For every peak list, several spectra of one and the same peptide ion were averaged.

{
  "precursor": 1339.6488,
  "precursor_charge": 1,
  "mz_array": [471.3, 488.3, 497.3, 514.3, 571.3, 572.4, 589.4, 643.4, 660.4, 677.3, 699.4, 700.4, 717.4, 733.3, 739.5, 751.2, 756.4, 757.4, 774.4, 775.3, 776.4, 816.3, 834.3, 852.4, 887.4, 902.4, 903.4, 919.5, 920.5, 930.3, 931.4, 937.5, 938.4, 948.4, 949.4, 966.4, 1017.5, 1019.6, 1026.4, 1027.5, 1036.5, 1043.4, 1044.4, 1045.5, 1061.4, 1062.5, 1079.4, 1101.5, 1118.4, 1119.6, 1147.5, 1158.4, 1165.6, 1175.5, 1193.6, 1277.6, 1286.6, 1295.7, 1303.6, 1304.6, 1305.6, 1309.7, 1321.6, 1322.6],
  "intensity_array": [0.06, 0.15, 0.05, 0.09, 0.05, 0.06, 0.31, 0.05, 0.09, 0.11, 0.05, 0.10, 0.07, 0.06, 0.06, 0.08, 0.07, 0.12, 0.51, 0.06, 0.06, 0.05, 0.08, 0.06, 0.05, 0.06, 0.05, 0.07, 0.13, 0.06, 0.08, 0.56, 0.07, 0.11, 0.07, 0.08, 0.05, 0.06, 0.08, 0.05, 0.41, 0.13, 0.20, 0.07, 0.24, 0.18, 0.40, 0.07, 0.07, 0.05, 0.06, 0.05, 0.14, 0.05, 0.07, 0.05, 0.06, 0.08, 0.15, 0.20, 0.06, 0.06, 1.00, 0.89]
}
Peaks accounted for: 488.3 -> y5; 589.4 -> y6 +T; 717.4 -> y7 +Q; 774.4 -> y8 +G; 937.5 -> y9 +Y; 1036.5 -> y10 +V; 751.2 -> b7; 1079.4 -> b10 +TNI; 700.4 -> y7-NH3; 757.4 -> y8-NH3; 733.3 -> b7-H2O; 948.4 -> b9-H2O; 1061.4 -> b10-H2O; 1175.5 -> b12-H2O; 1165.6 -> y11 or a12; 1321.6 -> precursor-H2O; 775.3 -> y8 isotope; 938.4 -> y9 isotope; 949.4 -> b9-H2O isotope; 1062.5 -> b10-H2O isotope
Best hit: SSEVYGQTNIGGK 99%
Share of listed intensity explained: 53%; Bond coverage: 7 of 12; Protein: Glycerol kinase (glpK, P0A6F3); Protein positions: 221-233; Taxon: Escherichia coli; Order not shown by the fragments: S1-E3, N9-I10, G11-K13

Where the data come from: Sample: Escherichia coli. Fragmentation technique: CID. Fragment m/z values are accurate only to about 0.5.